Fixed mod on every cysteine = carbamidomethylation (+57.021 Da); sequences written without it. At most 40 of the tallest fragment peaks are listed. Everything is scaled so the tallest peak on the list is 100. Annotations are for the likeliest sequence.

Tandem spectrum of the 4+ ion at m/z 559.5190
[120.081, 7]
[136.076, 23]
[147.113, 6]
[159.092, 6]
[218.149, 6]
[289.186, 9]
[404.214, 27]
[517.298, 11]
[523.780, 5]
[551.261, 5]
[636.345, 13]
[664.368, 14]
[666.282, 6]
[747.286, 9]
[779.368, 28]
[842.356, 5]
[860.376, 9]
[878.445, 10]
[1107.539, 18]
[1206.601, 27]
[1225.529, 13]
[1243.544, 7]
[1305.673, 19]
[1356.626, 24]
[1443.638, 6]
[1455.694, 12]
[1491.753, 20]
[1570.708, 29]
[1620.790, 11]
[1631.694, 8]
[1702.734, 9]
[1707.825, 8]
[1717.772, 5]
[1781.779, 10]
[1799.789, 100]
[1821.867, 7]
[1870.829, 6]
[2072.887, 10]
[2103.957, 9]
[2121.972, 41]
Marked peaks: 147.113 (y1); 218.149 (y2); 289.186 (y3); 2121.972 (y19); 551.261 (b5); 779.368 (b7); 860.376 (b15(2+)); 2103.957 (y19-H2O); 1702.734 (b15-NH3); 120.081 (imm. F)
First choice: LGEHNIDVLEGNEQFINAAK + an aluminium ion in place of three protons (+23.958 Da) (site open)
Conf.: about even
Also possible: none
Precursor neutral mass: 2234.047 Da

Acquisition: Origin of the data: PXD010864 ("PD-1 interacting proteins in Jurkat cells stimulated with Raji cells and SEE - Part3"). Organism of origin: Homo sapiens. Sample conditions: strain: Jurkat T cells with Raji B cells; material: cell lysate; extract: Strep-Tactin affinity purification of PD-1 complexes. Cleavage enzyme: trypsin. MS used: Orbitrap Fusion Lumos. Peaks come from MaxQuant's processed lists, in which most multiply charged fragments are given as 1+.